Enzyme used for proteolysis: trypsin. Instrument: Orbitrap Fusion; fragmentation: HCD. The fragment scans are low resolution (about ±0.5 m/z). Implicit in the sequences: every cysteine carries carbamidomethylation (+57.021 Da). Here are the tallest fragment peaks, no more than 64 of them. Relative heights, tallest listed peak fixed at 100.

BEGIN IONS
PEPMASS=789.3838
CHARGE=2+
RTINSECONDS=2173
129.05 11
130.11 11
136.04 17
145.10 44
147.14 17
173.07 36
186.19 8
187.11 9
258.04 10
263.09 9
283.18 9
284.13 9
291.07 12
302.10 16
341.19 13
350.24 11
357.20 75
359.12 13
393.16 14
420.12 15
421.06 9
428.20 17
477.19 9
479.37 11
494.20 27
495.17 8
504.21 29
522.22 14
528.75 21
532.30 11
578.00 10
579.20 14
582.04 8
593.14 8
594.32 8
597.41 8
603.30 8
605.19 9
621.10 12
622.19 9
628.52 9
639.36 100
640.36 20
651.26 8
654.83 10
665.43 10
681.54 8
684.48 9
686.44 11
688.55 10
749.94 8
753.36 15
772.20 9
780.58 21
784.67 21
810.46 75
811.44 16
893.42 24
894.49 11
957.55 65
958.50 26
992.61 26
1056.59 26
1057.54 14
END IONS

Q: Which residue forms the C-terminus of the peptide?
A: Lysine (K)

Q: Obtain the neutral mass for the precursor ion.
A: The value is 1576.753 Da, the product of (m/z − 1.00728) and 2.

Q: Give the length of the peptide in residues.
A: Its length is 15 residues.

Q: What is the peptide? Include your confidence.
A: TAEGYVM(ox)GNPNAPIK
How sure: 0.99
Runners-up: none

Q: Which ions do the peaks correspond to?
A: 639.36 (y6); 810.46 (y8); 357.20 (y3); 957.55 (y9); 145.10 (a2); 173.07 (b2); 504.21 (b5-H2O); 494.20 (a5); 958.50 (y9 M+1); 1056.59 (y10); 780.58 (prec-H2O^2); 528.75 (y10^2); 640.36 (y6 M+1); 147.14 (y1); 136.04 (immonium Y); 428.20 (y4); 811.44 (y8 M+1); 302.10 (b3); 753.36 (y7); 1057.54 (y10 M+1); 522.22 (b5); 359.12 (b4); 341.19 (b4-H2O); 130.11 (y1-NH3); 479.37 (y9^2); 129.05 (y1-H2O); 284.13 (b3-H2O); 603.30 (b6-H2O)

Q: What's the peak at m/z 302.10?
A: For m/z 302.10, the assignment is b3: the first 3 residues (TAE), charge 1+.

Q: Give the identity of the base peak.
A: The ion y6 accounts for m/z 639.36: the last 6 residues (PNAPIK), charge 1+.

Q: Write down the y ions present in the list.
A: y1, y3, y4, y6, y7, y8, y9 and y10.

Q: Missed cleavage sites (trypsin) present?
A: Count: 0.